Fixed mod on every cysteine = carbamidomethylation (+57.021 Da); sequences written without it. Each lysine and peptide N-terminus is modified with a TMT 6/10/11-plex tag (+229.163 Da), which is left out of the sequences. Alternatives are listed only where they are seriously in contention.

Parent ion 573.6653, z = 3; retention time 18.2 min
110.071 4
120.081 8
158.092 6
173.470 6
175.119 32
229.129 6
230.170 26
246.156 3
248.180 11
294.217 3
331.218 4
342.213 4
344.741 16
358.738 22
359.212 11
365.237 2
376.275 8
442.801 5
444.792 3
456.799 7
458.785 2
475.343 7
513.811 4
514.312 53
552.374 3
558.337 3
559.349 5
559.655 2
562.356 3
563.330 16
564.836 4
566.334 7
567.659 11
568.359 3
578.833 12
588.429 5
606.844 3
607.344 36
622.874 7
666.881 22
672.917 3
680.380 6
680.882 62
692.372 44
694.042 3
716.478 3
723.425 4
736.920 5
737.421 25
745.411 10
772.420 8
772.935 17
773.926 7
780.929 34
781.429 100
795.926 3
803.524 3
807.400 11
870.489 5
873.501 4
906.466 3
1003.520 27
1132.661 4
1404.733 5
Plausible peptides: {"EKPVDEGFLAR": 0.99}
Theoretical neutral mass: 1717.9769 Da; Precursor mass error: -1.6 ppm; Matched intensity: 56%; Bonds covered: 10 of 10; From protein: Uncharacterized protein (CTHT_0055160, G0SBX7); Observed mass: 1717.974 Da; Residues whose order the peaks leave open: none
Assignments: {"120.081": "immonium F", "158.092": "y1-NH3", "175.119": "y1", "229.129": "y2-NH3", "230.170": "tag ion", "246.156": "y2", "331.218": "a1", "342.213": "y3-NH3", "358.738": "b2^2", "359.212": "b1", "456.799": "b4^2", "514.312": "b5^2", "563.330": "y5", "567.659": "precursor-H2O^3", "578.833": "b6^2", "607.344": "b7^2", "680.882": "b8^2", "692.372": "y6", "737.421": "b9^2", "772.935": "b10^2", "807.400": "y7", "906.466": "y8", "1003.520": "y9"}

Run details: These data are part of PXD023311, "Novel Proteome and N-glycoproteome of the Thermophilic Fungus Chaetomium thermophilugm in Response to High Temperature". Biological source: Thermochaetoides thermophila. Conditions of this sample: strain: CGMCC 3.17990; material: mycelium; medium: CCM medium; time: 3 days growth; temperature: 30, 50 and 55 °C mixed in one TMT set; fraction: 15. Enzyme used for proteolysis: trypsin. Instrument = Q Exactive Plus; fragmentation = HCD.